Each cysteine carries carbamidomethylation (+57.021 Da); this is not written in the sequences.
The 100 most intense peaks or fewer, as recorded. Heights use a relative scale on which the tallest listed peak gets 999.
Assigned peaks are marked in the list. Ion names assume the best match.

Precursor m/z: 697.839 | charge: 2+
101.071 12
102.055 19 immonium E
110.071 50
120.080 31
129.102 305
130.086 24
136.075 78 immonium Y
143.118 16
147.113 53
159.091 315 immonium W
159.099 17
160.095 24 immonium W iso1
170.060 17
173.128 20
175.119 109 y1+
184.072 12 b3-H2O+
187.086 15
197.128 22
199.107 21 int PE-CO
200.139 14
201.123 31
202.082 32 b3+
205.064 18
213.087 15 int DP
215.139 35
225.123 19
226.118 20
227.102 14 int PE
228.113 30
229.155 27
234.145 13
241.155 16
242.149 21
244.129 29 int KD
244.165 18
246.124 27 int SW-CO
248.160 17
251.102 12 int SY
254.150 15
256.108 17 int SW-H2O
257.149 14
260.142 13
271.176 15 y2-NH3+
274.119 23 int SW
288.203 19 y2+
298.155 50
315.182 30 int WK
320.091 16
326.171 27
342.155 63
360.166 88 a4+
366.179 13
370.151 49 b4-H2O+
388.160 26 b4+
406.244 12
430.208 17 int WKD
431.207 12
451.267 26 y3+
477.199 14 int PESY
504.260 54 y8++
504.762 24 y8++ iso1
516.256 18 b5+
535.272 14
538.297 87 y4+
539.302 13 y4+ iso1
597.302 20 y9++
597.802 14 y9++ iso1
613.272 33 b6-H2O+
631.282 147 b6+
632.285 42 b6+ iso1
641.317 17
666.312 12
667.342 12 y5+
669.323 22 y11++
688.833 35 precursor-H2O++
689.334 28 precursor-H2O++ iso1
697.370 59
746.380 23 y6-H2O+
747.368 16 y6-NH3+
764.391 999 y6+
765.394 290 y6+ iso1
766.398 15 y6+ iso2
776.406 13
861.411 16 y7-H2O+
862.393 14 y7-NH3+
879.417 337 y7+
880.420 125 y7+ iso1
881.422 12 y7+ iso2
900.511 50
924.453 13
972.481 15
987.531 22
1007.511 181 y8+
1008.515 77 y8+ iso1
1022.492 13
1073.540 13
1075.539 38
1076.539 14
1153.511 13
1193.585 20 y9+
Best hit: GGSWKDPESYIR (99%)
Elemental formula: C62H91N17O20 | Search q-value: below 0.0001 | Order not shown by the fragments: G2-S3

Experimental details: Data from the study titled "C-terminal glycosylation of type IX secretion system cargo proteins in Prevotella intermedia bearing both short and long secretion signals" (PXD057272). Sample source (organism): Prevotella intermedia ATCC 25611 = DSM 20706. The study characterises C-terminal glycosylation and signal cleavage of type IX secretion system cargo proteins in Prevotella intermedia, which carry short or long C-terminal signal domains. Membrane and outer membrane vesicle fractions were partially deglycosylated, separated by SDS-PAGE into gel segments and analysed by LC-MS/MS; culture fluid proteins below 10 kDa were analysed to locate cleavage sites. Sample conditions: strain: ATCC 25611; medium: brain-heart infusion and tryptic soy broth with hemin, vitamin K and cysteine; time: 24 h growth. The proteins underwent trypsin digestion. MS/MS acquired on Orbitrap Fusion Lumos.